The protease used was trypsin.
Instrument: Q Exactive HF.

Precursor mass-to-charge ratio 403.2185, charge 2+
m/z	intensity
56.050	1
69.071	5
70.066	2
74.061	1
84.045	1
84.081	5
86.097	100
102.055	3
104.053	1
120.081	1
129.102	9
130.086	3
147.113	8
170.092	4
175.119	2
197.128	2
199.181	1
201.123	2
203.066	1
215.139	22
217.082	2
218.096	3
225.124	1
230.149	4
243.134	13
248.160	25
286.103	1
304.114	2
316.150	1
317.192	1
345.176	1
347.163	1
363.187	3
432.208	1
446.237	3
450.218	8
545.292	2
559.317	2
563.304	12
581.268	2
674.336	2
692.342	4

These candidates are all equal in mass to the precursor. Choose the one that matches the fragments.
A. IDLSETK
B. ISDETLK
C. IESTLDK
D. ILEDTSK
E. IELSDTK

Option E, IELSDTK. Matched b and y ions stand at 3 for A, 4 for B, 4 for C, 3 for D and 7 for E.

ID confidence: 99%
Identified fragments:
| m/z | ion |
|---|---|
| 86.097 | immonium L/I |
| 248.160 | y2 |
| 215.139 | a2 |
| 243.134 | b2 |
| 563.304 | y5 |
| 129.102 | y1-H2O |
| 450.218 | y4 |
| 147.113 | y1 |
| 84.081 | immonium K-NH3 |
| 230.149 | y2-H2O |
| 692.342 | y6 |
| 363.187 | y3 |
| 130.086 | y1-NH3 |
| 102.055 | immonium E |
| 674.336 | y6-H2O |
| 217.082 | internal-DT |
| 545.292 | y5-H2O |
| 201.123 | internal-LS |
| 304.114 | internal-SDT |
| 74.061 | immonium T |
| 225.124 | b2-H2O |
| 203.066 | internal-SD |
| 316.150 | internal-LSD |
| 345.176 | y3-H2O |
| 432.208 | y4-H2O |
| 286.103 | internal-SDT-H2O |
| 84.045 | immonium E-H2O |